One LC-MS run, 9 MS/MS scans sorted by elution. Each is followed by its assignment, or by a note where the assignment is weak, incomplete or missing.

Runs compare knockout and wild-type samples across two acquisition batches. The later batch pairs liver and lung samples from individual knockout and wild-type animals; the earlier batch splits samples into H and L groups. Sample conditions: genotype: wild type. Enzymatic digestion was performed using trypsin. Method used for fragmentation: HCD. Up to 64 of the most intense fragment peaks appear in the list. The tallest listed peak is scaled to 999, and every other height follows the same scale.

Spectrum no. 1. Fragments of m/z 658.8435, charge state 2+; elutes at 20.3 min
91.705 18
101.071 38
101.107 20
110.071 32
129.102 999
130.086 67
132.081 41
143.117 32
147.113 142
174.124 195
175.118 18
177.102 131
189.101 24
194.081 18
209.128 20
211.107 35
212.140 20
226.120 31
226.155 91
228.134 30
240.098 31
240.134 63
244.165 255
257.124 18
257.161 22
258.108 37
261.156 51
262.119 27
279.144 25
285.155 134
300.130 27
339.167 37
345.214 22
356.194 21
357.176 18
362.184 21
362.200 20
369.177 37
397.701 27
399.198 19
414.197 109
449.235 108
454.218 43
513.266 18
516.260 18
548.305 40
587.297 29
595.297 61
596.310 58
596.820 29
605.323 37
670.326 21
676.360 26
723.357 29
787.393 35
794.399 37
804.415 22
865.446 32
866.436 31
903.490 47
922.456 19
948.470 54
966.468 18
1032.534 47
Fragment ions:
* 129.102 = a1
* 147.113 = y1
* 285.155 = b2
* 414.197 = b3
* 449.235 = y4
* 130.086 = y1-NH3
* 261.156 = y2
* 1032.534 = y9
* 903.490 = y8
* 548.305 = y5
* 101.071 = Q immonium
* 258.108 = internal QE
* 339.167 = internal QEV-H2O
* 787.393 = y7-NH3
* 240.098 = internal QE-H2O
* 228.134 = internal VQ
* 676.360 = y6
* 804.415 = y7
* 257.161 = a2
* 356.194 = internal VQQ
* 362.200 = y3
* 101.107 = K immonium
* 257.124 = internal QQ
* 513.266 = b4
* 357.176 = internal QEV
Call: (cam)-VQEVQQVSTNK [75%]; or none of these [25%]

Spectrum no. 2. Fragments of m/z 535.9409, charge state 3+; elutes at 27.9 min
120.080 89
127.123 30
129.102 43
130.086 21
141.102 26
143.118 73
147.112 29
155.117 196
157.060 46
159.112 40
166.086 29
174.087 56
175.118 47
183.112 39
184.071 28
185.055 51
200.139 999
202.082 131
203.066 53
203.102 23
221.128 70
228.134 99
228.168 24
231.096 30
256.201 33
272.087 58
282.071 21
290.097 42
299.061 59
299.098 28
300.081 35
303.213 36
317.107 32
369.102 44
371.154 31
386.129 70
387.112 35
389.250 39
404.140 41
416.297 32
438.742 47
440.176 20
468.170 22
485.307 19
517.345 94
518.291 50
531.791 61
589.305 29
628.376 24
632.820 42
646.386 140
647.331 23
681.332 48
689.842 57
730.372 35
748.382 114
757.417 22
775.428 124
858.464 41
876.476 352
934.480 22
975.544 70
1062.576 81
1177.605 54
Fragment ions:
* 200.139 = a2
* 876.476 = y7
* 646.386 = y5
* 202.082 = internal NS
* 775.428 = y6
* 228.134 = b2
* 517.345 = y4
* 1062.576 = y9
* 975.544 = y8
* 531.791 = y9++
* 272.087 = internal SDS-H2O
* 689.842 = y12++
* 174.087 = internal NS-CO
* 1177.605 = y10
* 203.066 = internal SD
* 185.055 = internal SD-H2O
* 681.332 = y12-NH3++
* 438.742 = y7++
* 129.102 = y1-H2O
* 290.097 = internal SDS
* 632.820 = y11++
* 404.140 = internal NSDS
* 858.464 = y7-H2O
* 303.213 = y2
* 317.107 = internal NSD
* 416.297 = y3
* 231.096 = internal TE
* 147.112 = y1
* 589.305 = y10++
* 184.071 = internal NS-H2O
* 299.098 = internal NSD-H2O
* 628.376 = y5-H2O
* 203.102 = internal TE-CO
* 757.417 = y6-H2O
* 130.086 = y1-NH3
Call: (cam)-GLNSDSVTEETLRK [70%]; or none of these [30%]

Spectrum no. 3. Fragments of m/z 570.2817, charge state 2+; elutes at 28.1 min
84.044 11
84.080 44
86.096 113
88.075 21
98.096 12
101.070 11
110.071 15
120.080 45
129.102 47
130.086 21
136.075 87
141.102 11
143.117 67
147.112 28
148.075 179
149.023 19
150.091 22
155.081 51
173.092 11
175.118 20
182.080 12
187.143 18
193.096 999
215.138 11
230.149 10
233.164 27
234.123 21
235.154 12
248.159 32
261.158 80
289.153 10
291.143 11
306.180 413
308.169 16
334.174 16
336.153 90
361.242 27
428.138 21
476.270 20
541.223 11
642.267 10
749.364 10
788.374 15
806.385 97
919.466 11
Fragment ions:
* 193.096 = a1
* 306.180 = a2
* 86.096 = L/I immonium
* 806.385 = y8
* 136.075 = Y immonium
* 129.102 = y1-H2O
* 84.080 = K-NH3 immonium
* 248.159 = y2
* 147.112 = y1
* 361.242 = y3
* 130.086 = y1-NH3
* 476.270 = y4
* 187.143 = internal LT-CO
* 334.174 = b2
* 788.374 = y8-H2O
* 919.466 = y9
* 215.138 = internal LT
* 749.364 = y7
* 230.149 = y2-H2O
Call: (cam)-YLGGTDDLTK [75%]; or none of these [25%]

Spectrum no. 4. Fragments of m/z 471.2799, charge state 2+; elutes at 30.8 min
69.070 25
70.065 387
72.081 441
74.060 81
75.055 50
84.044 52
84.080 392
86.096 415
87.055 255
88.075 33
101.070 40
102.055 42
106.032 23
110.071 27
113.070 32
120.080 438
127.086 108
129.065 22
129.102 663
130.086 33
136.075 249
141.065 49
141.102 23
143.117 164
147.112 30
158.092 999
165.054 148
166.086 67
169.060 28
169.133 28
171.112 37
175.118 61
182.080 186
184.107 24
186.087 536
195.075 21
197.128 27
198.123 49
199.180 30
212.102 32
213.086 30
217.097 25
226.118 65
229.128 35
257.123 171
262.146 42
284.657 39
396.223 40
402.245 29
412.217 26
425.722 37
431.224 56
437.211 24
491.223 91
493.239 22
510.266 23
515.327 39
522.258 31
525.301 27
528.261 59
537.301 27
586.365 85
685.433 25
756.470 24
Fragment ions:
* 158.092 = a2
* 186.087 = b2
* 72.081 = V immonium
* 86.096 = L/I immonium
* 87.055 = a1
* 257.123 = b3
* 143.117 = internal AV-CO
* 586.365 = y5
* 175.118 = y1
* 515.327 = y4
* 171.112 = internal AV
* 229.128 = a3
* 402.245 = y3
* 685.433 = y6
* 756.470 = y7
Call: (cam)-GAAVALNIR [60%]; or none of these [40%]

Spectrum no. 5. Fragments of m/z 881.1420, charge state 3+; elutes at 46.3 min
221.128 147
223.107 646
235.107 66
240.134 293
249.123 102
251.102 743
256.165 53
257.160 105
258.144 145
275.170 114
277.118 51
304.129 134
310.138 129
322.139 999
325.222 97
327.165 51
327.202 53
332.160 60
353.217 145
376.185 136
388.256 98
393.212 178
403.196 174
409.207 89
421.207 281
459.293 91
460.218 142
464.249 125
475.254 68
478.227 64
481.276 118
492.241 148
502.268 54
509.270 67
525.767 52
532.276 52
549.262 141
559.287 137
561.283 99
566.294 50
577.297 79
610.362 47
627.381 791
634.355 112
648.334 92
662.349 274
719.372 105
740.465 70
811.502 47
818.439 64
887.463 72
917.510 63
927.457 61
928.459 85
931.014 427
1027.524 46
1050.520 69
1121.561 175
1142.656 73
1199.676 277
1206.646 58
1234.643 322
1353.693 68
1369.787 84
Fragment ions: no assignments
Call: unidentified

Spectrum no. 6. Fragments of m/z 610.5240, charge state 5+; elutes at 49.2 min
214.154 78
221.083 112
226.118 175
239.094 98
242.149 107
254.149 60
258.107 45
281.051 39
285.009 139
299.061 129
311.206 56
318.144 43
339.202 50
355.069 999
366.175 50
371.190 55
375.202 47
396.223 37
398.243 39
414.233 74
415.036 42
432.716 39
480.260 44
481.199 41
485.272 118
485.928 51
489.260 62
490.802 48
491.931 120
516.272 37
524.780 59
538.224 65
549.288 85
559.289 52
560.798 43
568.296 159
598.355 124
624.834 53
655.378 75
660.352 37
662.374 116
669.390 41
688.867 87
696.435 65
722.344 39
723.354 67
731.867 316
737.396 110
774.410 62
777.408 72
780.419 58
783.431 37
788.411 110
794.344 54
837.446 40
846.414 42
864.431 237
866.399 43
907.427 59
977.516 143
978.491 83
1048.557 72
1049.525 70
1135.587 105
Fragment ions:
* 731.867 = b15++
* 864.431 = y7
* 226.118 = internal PGA
* 568.296 = y10++
* 977.516 = y8
* 598.355 = b6
* 491.931 = y14+++
* 485.272 = b5
* 662.374 = y5
* 788.411 = b16++
* 737.396 = y14++
* 242.149 = internal GAL
* 1135.587 = y10
* 688.867 = y13++
* 549.288 = y4
* 414.233 = b4
* 1048.557 = y9
* 777.408 = y6
* 723.354 = b15-NH3++
* 489.260 = y8++
* 524.780 = y9++
* 371.190 = internal ADAL
* 624.834 = y11++
* 559.289 = y10-H2O++
* 339.202 = internal LPGA
* 366.175 = internal HLD
* 258.107 = internal ADA
* 480.260 = y8-H2O++
* 846.414 = y7-H2O
* 669.390 = b7
* 837.446 = b9-NH3
* 432.716 = y7++
* 396.223 = b4-H2O
* 516.272 = y9-NH3++
* 783.431 = b8
* 660.352 = y12++
Call: KVADALANAAGHLDDLPGALSALSDLH(cam)AHK [35%]; or KVADALANAAGHLDDLPGALSALSDLHAH(cam)K [35%]; or none of these [30%]
The peaks do not settle the modification site.

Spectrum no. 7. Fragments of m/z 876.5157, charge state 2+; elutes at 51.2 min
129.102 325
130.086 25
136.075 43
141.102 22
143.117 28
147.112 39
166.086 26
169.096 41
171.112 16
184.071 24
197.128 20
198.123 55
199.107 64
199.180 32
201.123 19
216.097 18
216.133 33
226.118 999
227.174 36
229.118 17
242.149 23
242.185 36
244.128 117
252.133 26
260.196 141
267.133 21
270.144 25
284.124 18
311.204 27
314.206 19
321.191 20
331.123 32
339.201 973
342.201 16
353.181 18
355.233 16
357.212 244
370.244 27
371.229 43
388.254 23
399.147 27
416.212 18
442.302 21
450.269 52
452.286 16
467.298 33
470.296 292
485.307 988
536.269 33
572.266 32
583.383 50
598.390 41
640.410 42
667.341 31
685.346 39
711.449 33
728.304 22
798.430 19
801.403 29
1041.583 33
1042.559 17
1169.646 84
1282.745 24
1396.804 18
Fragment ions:
* 226.118 = b2-H2O
* 485.307 = y4
* 339.201 = b3-H2O
* 129.102 = a1
* 470.296 = b4
* 357.212 = b3
* 260.196 = y2
* 244.128 = b2
* 1169.646 = y11
* 583.383 = b5
* 371.229 = y3-NH3
* 598.390 = y5
* 147.112 = y1
* 227.174 = internal IL
* 242.185 = y2-H2O
* 216.133 = a2
* 1041.583 = y9
* 467.298 = y4-H2O
* 331.123 = internal SQD
* 199.180 = internal IL-CO
* 143.117 = internal IG-CO
* 370.244 = y3-H2O
* 130.086 = y1-NH3
* 388.254 = y3
* 242.149 = internal QL
* 442.302 = a4
* 201.123 = internal SI
* 314.206 = internal SIL
* 216.097 = internal SQ
* 229.118 = internal DL
* 171.112 = internal IG
* 355.233 = internal LIGA
* 452.286 = b4-H2O
* 342.201 = internal DLI
Call: (cam)-VSILIGASQDLIPQLK [75%]; or none of these [25%]

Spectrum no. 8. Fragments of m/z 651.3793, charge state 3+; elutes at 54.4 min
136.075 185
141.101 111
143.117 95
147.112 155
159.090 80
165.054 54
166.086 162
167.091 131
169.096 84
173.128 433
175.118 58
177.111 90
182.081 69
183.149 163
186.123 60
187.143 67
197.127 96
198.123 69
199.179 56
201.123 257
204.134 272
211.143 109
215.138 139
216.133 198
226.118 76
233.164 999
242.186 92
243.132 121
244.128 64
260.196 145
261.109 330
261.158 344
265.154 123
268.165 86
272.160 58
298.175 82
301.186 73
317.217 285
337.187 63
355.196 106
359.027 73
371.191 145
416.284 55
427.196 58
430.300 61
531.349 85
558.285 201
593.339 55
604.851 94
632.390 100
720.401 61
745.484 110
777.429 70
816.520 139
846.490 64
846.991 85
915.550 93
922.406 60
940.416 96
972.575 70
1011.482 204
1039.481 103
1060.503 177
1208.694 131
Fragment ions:
* 233.164 = a2
* 261.158 = b2
* 147.112 = y1
* 260.196 = y2
* 371.191 = internal LEQ
* 1208.694 = y10
* 604.851 = y10++
* 915.550 = y8
* 242.186 = y2-H2O
* 846.991 = y14++ isotope
* 846.490 = y14++
Call: LFLEQIH(cam)VLENSLVLK [30%]; or LFLEQIHVLENSLVLK(cam) [5%]; or none of these [65%]
The peaks do not settle the modification site.

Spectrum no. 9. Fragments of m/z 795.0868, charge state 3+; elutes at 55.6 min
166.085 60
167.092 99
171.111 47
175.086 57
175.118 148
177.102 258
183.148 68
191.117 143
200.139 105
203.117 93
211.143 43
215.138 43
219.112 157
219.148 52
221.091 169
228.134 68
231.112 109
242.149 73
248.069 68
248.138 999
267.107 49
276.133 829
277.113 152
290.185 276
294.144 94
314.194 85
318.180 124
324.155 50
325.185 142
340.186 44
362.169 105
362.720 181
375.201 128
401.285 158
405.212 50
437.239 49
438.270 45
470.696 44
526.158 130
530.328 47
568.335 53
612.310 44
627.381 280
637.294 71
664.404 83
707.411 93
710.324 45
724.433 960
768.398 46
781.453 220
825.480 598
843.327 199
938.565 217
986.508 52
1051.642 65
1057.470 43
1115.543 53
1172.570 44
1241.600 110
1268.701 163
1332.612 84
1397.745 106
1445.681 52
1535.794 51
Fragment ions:
* 248.138 = a2
* 724.433 = y6
* 276.133 = b2
* 825.480 = y7
* 627.381 = y5
* 938.565 = y8
* 362.720 = y6++
* 1268.701 = y11
* 401.285 = y3
* 175.118 = y1
* 375.201 = b3
* 1397.745 = y12
* 362.169 = internal VFD
* 707.411 = y6-NH3
* 314.194 = y5++
* 1332.612 = b11
* 637.294 = b5
* 1051.642 = y9
* 1115.543 = b9
* 986.508 = b8
* 1445.681 = b12
* 324.155 = internal PPE
* 267.107 = internal HE
* 437.239 = internal PPEL
* 530.328 = y4
* 340.186 = internal PEL
* 1172.570 = b10
* 215.138 = internal IT
Call: (cam)-AFVFDVLHEGC(cam)LITPPELLR [75%]; or none of these [25%]